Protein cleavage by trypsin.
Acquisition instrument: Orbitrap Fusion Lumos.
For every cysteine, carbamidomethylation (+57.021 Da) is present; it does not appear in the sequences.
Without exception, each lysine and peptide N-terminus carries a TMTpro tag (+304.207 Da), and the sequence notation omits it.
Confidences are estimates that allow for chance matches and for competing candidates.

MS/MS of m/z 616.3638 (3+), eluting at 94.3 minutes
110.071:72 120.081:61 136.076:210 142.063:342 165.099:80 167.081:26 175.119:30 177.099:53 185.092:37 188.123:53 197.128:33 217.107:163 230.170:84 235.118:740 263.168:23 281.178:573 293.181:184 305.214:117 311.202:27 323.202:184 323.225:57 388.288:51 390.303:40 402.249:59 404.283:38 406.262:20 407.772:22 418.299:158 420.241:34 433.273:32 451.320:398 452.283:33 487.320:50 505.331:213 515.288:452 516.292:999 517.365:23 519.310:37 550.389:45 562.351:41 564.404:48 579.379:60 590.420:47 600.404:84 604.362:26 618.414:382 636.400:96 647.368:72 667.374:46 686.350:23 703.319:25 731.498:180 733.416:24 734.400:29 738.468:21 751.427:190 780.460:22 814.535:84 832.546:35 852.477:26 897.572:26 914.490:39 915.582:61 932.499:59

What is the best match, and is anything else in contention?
{"ISILTTYN(+0.98)GQK": "99%"}

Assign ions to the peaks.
{"Imm-Y": 136.08, "whole tag": 305.21, "a1": 390.30, "b1": 418.30, "y1": 451.32, "b2-H2O": 487.32, "b2": 505.33, "y2-NH3": 562.35, "y2": 579.38, "a3": 590.42, "b3-H2O": 600.40, "b3": 618.41, "y3": 636.40, "b4": 731.50, "y4-H2O": 733.42, "y4-NH3": 734.40, "y4": 751.43, "b5-H2O": 814.54, "b5": 832.55, "y5": 914.49, "b6-H2O": 915.58}

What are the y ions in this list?
y1, y2, y3, y4 and y5.

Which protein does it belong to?
RNA helicase aquarius (Aqr, Q8CFQ3), residues 1228 to 1238.

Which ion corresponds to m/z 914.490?
At m/z 914.490 the ion is y5, which denotes the last 5 residues (YNGQK), charge 1+.